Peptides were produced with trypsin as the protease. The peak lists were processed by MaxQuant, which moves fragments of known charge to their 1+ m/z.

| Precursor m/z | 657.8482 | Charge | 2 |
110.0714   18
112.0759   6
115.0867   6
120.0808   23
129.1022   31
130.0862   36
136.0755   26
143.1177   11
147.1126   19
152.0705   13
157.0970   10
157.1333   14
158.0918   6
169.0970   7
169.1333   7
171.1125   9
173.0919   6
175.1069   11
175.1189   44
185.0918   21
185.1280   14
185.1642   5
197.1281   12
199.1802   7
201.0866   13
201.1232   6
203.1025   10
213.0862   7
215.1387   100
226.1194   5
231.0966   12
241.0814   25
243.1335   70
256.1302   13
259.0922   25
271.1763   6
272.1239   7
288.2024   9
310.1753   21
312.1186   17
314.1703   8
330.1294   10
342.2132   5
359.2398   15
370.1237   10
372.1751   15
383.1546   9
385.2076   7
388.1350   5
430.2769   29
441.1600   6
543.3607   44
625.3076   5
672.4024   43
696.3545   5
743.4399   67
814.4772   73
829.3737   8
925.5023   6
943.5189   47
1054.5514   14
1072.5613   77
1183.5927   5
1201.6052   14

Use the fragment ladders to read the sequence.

The neutral mass calculated from the precursor m/z 657.8482 and charge 2+ is 1313.682 Da.

y ions, from the C-terminus, starting at water plus a proton (19.018):
y1 175.1189: +156.1011 = R
y2 288.2024: +113.0835 = L/I
y3 359.2398: +71.0374 = A
y4 430.2769: +71.0371 = A
y5 543.3607: +113.0838 = L/I
y6 672.4024: +129.0417 = E
y7 743.4399: +71.0375 = A
y8 814.4772: +71.0373 = A
y9 943.5189: +129.0417 = E
y10 1072.5613: +129.0424 = E
y11 1201.6052: +129.0439 = E
The gap from the last y ion to the whole peptide (MH+) is 113.08, which corresponds to L/I

The b series goes from the N-terminus, and its starting value is a proton (1.007):
b2 243.1335: +242.1262 = a mass that would fit E + L/I, or K + N
b3 372.1751: +129.0416 = E

The assignment is LEEEAAELAALR, and calculation gives its mass as 1313.683 Da. Caveat: nothing in these steps tells L from I.

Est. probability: 0.99
Peak annotations:
157.1333: int LA-CO
158.0918: y1-NH3
173.0919: int EA-CO
175.1189: y1
185.1280: int LA
201.0866: int EA
215.1387: a2
231.0966: int EE-CO
241.0814: int EE-H2O
243.1335: b2
259.0922: int EE
271.1763: y2-NH3
272.1239: int EAA
288.2024: y2
312.1186: int EEA-H2O
314.1703: int AEL
330.1294: int EEA
342.2132: y3-NH3
359.2398: y3
370.1237: int EEE-H2O
372.1751: b3
385.2076: int AAEL
388.1350: int EEE
430.2769: y4
543.3607: y5
672.4024: y6
743.4399: y7
814.4772: y8
925.5023: y9-H2O
943.5189: y9
1054.5514: y10-H2O
1072.5613: y10
1183.5927: y11-H2O
1201.6052: y11